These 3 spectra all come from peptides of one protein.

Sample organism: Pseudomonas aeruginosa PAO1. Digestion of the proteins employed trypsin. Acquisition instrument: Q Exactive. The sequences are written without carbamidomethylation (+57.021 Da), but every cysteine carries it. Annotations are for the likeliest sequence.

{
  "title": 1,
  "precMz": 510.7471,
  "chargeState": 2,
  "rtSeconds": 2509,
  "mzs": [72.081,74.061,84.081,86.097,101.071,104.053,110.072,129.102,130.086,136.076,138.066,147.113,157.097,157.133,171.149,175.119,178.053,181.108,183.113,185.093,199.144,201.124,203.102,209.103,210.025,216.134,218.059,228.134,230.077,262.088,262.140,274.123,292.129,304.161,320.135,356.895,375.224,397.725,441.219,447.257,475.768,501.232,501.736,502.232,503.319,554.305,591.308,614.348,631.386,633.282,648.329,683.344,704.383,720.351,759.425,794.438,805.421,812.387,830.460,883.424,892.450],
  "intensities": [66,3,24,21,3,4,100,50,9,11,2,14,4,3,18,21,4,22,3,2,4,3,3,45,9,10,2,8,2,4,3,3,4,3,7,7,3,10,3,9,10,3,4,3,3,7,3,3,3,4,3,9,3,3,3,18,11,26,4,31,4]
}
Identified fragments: 175.119: y1; 304.161: y2; 441.219: y3; 554.305: y4; 683.344: y5; 812.387: y6; 883.424: y7; 209.103: b2; 320.135: b3-H2O; 181.108: a2; 501.736: prec-H2O++; 502.232: prec-NH3++; 86.097: immonium L/I; 110.072: immonium H
Match: HAEELHER (prob. 0.99)
Likely co-fragmented peptide: AGVYQKLDK [z=2] - 147.113: y1; 228.134: b3; 262.140: y2; 375.224: y3; 503.319: y4; 794.438: y6

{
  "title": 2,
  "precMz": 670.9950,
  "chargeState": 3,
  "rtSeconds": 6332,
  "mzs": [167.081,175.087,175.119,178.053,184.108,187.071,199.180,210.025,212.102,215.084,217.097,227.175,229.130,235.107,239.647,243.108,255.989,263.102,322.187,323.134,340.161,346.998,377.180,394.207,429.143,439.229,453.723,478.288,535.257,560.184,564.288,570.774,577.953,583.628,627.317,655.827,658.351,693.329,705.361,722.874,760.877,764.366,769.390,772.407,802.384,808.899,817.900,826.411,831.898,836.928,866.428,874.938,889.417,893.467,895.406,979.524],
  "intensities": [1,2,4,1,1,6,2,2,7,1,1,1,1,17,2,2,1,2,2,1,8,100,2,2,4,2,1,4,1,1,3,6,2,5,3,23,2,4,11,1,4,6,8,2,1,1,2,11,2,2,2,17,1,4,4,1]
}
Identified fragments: 175.119: y1; 478.288: y3; 239.647: y3++; 453.723: y7++; 535.257: y8++; 570.774: y9++; 627.317: y10++; 655.827: y11++; 705.361: y12++; 769.390: y13++; 826.411: y14++; 874.938: y15++; 583.628: y15+++; 263.102: b2; 802.384: y6-NH3; 889.417: y7-NH3; 760.877: y13-NH3++; 817.900: y14-NH3++; 866.428: y15-NH3++; 235.107: a2; 340.161: int. PNQ; 439.229: int. PNQV
Match: DFPNQVGIAYSPEDFRR (prob. 0.99)

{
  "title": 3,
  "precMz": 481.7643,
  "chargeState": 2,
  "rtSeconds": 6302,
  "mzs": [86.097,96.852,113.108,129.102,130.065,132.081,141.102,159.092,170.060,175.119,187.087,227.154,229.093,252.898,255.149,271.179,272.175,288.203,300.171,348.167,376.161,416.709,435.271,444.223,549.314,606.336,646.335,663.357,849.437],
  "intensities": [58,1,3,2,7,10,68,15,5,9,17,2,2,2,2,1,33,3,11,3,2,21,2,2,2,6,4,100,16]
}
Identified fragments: 175.119: y1; 288.203: y2; 435.271: y3; 549.314: y4; 606.336: y5; 663.357: y6; 849.437: y7; 300.171: b2; 271.179: y2-NH3; 646.335: y6-NH3; 416.709: y7-NH3++; 272.175: a2; 229.093: int. GGN; 376.161: int. GGNF; 86.097: immonium L/I; 159.092: immonium W
Match: LWGGNFLR (prob. 0.99)

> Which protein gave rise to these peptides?
Probable dipeptidase (PA2393, Q9I187).

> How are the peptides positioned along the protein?
HAEELHER (45-52), DFPNQVGIAYSPEDFRR (139-155), LWGGNFLR (426-433).

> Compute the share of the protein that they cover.
In residues: 33 of 448, or 7%.